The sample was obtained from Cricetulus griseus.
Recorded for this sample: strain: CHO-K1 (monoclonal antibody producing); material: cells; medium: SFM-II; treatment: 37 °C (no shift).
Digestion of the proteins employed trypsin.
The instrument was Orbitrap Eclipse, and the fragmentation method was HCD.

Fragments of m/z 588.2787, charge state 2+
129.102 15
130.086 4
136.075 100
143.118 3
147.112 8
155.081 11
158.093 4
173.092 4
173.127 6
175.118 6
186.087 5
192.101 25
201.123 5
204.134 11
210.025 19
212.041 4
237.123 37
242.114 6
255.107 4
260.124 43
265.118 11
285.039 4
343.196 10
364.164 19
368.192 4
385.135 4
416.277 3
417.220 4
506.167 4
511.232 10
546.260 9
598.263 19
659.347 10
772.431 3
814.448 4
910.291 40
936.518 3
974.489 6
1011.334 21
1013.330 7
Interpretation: NASIATASAEPGS
Certainty: 0.60
Peak annotations: 158.093 = a2, 186.087 = b2, 242.114 = y3-H2O, 255.107 = b3-H2O, 260.124 = y3, 368.192 = b4-H2O